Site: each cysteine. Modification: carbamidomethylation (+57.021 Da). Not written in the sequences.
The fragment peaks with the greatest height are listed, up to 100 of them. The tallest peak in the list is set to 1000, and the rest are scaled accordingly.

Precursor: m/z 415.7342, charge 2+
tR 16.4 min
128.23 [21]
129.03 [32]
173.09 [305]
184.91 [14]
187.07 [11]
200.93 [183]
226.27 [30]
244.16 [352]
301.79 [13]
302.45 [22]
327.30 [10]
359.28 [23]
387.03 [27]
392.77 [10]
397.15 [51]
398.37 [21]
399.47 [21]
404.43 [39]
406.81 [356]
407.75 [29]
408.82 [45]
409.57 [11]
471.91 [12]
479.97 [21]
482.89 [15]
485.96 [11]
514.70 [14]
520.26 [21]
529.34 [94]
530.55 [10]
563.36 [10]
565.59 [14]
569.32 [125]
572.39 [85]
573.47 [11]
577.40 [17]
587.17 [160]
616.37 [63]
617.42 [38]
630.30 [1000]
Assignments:
y2: 244.16
y3: 359.28
y5: 529.34
y6: 630.30
b2: 200.93
b6: 587.17
y1-H2O: 129.03
y2-H2O: 226.27
b4-H2O: 397.15
b6-H2O: 569.32
a2: 173.09
precursor-H2O 2+: 406.81
Interpretation: TVTIGDPK - 0.95
Modified residues: none; Monoisotopic mass: 829.4545 Da; Mass error: -0.8 ppm; Bond coverage: 4 of 7; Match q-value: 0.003; Protein's organism: Acetobacterium wieringae; Neutral mass: 829.454 Da; Termini: one end was not made by the enzyme

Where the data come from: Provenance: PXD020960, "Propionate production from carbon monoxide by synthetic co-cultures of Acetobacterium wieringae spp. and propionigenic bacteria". Organisms in this study: Acetobacterium wieringae and Anaerotignum neopropionicum DSM 3847. The study asks how a synthetic co-culture of the carboxydotrophic acetogen Acetobacterium wieringae strain JM and the propionigenic Anaerotignum neopropionicum converts carbon monoxide into propionate. Co-cultures grown on CO with acetate were sampled for proteomics at the acetogenic phase (day 4) and at later propionigenic phases (days 11 and 15); gel lanes were cut into slices and measured separately. Recorded for this sample: strain: Acetobacterium wieringae strain JM + Anaerotignum neopropionicum DSM 3847; material: cell pellet; treatment: carbon monoxide with 20 mM acetate; medium: basal medium with 1 mM formate, 0.1 g/L yeast extract, 20 mM acetate, CO/N2/CO2 (50:30:20) headspace; time: day 15; extract: SDS lysate, in-gel trypsin digest; fraction: gel slice 3. The peptides result from digestion with trypsin. Setup: LTQ Orbitrap, CID. Low-resolution MS/MS; allow 0.5 m/z on fragment masses.